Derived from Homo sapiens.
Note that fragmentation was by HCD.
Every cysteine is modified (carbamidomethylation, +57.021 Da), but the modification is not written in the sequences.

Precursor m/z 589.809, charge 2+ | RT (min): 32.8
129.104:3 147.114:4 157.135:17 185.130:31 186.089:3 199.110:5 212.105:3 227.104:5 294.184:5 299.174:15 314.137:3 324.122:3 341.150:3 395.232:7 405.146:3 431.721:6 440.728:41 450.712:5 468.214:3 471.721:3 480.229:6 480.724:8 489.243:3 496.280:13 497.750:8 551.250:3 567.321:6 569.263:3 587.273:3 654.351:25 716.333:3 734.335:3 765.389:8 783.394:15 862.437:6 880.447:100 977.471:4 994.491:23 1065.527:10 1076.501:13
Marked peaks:
147.114: y_1 +K
294.184: y_2 +F
395.232: y_3 +T
496.280: y_4 +T
567.321: y_5 +A
654.351: y_6 +S
783.394: y_7 +E
880.447: y_8 +P
440.728: y_8^2
994.491: y_9 +N
497.750: y_9^2
1065.527: y_10 +A
185.130: b_2 +LA
299.174: b_3 +N
129.104: y_1-18
765.389: y_7-18
862.437: y_8-18
431.721: y_8-18^2
977.471: y_9-17
157.135: a_2
186.089: int(AN)
199.110: int(PE-28)
212.105: int(NP)
227.104: int(PE)
314.137: int(PES)
341.150: int(NPE)
587.273: int(PESATT)
Possible sequences:
1. LANPESATTFK | secure
PTMs: none | Molecular formula: C52H83N13O18 | Intensity explained: 86% | Precursor neutral mass: 1177.603 Da | Order not shown by the fragments: none